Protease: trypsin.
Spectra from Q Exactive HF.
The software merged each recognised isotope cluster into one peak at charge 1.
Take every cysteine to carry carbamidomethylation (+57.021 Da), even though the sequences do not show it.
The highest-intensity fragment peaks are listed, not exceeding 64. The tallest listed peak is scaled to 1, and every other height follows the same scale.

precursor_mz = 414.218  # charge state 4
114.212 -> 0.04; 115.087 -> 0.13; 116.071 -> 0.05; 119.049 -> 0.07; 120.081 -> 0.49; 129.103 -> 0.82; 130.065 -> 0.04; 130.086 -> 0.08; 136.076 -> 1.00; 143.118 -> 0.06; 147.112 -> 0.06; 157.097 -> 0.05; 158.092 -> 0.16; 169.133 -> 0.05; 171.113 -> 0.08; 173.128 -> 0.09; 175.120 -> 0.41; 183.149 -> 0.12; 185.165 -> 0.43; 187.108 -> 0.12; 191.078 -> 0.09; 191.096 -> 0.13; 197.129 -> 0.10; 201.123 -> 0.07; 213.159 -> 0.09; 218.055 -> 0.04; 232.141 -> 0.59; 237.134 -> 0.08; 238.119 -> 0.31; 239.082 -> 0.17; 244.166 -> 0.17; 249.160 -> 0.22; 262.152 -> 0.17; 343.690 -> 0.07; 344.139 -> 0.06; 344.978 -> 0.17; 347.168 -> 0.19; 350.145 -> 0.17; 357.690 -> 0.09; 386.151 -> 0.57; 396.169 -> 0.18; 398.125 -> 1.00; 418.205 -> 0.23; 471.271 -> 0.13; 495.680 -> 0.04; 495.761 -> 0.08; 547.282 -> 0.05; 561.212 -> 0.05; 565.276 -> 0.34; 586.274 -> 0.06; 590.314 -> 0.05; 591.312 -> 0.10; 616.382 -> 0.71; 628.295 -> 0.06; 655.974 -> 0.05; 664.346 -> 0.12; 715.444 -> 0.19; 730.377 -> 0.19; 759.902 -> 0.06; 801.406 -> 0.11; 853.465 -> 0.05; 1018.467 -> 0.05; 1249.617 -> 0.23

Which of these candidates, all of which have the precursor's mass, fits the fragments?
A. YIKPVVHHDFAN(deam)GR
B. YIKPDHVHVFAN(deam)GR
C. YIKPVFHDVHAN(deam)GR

The answer is YIKPDHVHVFAN(deam)GR, option B. Count the b and y ions that match: 6 for A, 10 for B and 5 for C.

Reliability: secure
Peak labels: y(1) at 175.120, y(2) at 232.141, y(3) at 347.168, y(4) at 418.205, y(5) at 565.276, y(6) at 664.346, y(7) at 801.406, y(11) at 1249.617, b(7) at 853.465, b(8)++ at 495.761, y(1)-NH3 at 158.092, a(2) at 249.160, int(PDH) at 350.145, int(PDHVH) at 586.274, immonium F at 120.081, immonium Y at 136.076